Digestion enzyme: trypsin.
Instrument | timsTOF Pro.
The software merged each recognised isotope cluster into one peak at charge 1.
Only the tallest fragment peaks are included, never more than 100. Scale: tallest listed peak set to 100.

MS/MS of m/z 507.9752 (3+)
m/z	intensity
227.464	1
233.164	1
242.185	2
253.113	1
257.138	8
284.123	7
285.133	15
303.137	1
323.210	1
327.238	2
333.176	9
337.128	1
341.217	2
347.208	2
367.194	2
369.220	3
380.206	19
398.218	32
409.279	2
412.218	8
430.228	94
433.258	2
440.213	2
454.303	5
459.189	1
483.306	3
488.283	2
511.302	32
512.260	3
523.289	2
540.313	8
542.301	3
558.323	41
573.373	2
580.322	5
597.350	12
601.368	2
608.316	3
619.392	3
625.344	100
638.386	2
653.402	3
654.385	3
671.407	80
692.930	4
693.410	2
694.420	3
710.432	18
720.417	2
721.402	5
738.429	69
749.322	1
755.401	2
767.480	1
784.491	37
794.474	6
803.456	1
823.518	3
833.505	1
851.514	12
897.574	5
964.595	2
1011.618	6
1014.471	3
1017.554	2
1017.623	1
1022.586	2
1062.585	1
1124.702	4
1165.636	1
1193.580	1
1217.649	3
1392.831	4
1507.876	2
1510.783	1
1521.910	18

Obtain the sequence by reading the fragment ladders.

The precursor, m/z 507.9752 with charge state 3+, has neutral mass 1520.904 Da.

y fragments, read from the C-terminus, starting with one water and one proton (19.018):
y(n) 333.176: +314.158 = maybe K + W; order not shown
y(n) 430.228: +97.052 = P
y(n) 558.323: +128.095 = K
y(n) 671.407: +113.084 = L/I
y(n) 784.491: +113.084 = L/I
y(n) 897.574: +113.083 = L/I
y(n) 1011.618: +114.044 = N
y(n) 1124.702: +113.084 = L/I
Intact peptide (MH+) less the final y ion: 397.21 = a gap of unknown composition

b ions, from the N-terminus, starting at a proton (1.007):
b2 285.133: +284.126 = maybe F + H; order not shown
b3 398.218: +113.085 = L/I
b4 511.302: +113.084 = L/I
b5 625.344: +114.042 = N
b6 738.429: +113.085 = L/I
b7 851.514: +113.085 = L/I
b8 964.595: +113.081 = L/I

Putting the steps together: [284.126 Da]LLNLLLKP[314.158 Da]. This is not a full sequence. Mass does not tell L from I, so L stands for either.

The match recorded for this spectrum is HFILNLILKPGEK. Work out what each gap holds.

Gap 284.126 -> HF (284.127)
Gap 314.158 -> GEK (314.159)
Its calculated mass is 1520.908 Da, and the precursor gives 1520.904.

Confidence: 0.99
Identified fragments: {"242.185": "LK internal", "257.138": "a(2)", "284.123": "PGE internal", "285.133": "b(2)", "333.176": "y(3)", "341.217": "ILN internal", "380.206": "b(3)-H2O", "398.218": "b(3)", "412.218": "y(4)-H2O", "430.228": "y(4)", "454.303": "ILNL internal", "483.306": "a(4)", "488.283": "FILN internal", "511.302": "b(4)", "540.313": "y(5)-H2O", "558.323": "y(5)", "597.350": "a(5)", "608.316": "b(5)-NH3", "619.392": "y(11)(2+)", "625.344": "b(5)", "653.402": "y(6)-H2O", "654.385": "y(6)-NH3", "671.407": "y(6)", "692.930": "y(12)(2+)", "710.432": "a(6)", "720.417": "b(6)-H2O", "721.402": "b(6)-NH3", "738.429": "b(6)", "784.491": "y(7)", "823.518": "a(7)", "833.505": "b(7)-H2O", "851.514": "b(7)", "897.574": "y(8)", "964.595": "b(8)", "1011.618": "y(9)", "1124.702": "y(10)", "1521.910": "prec"}